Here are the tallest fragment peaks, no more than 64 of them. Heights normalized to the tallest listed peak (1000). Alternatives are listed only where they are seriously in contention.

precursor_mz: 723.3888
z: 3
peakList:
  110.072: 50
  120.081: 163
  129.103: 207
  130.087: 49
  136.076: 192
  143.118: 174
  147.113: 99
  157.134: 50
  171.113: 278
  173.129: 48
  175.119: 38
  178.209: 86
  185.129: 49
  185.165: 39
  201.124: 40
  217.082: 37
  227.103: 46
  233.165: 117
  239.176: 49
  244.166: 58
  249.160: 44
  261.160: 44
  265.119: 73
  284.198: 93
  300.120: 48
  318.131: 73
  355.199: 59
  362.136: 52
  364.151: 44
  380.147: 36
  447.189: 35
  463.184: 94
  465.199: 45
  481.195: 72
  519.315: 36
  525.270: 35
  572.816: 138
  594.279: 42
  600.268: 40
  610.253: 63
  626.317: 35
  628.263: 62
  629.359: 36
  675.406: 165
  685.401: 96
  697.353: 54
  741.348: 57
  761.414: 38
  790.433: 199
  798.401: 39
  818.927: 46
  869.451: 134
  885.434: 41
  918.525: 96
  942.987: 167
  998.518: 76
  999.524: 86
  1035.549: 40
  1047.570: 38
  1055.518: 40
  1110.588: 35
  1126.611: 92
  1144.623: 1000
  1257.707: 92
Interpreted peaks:
- y(1)+, 147.11
- y(5)+, 519.32
- y(7)+, 675.41
- y(8)+, 790.43
- y(9)+, 918.53
- y(10)+, 1047.57
- y(11)+, 1144.62
- y(11)++, 572.82
- y(12)+, 1257.71
- y(12)++, 629.36
- y(14)++, 761.41
- y(15)++, 818.93
- y(16)++, 869.45
- y(17)++, 942.99
- y(18)++, 999.52
- b(2)+, 171.11
- b(3)+, 284.20
- y(1)-H2O+, 129.10
- y(1)-NH3+, 130.09
- y(11)-H2O+, 1126.61
- a(2)+, 143.12
- internal AI-CO, 157.13
- internal SI-CO, 173.13
- internal AI, 185.13
- internal SI, 201.12
- internal TD, 217.08
- internal PE, 227.10
- internal IF-CO, 233.17
- internal IF, 261.16
- internal TY, 265.12
- internal TDT-H2O, 300.12
- internal TDT, 318.13
- internal PEK, 355.20
- internal DTY-H2O, 362.14
- internal FTD, 364.15
- internal DTY, 380.15
- internal FTDT, 465.20
- internal TDTY, 481.20
- internal PEKN(+0.98)GV, 626.32
- immonium F, 120.08
- immonium Y, 136.08
Best match: VAIFTDTYIPEKN(+0.98)GVATSIK
Confidence: confident
Elemental formula: C99H158N22O32
Explained intensity: 79%
Precursor neutral mass: 2167.145 Da
Residues whose order the peaks leave open: V1-A2, T7-Y8, G14-V15, A16-I19

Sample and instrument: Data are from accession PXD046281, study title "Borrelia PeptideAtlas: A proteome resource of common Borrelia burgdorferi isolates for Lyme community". In terms of species, the sample is from Borreliella burgdorferi.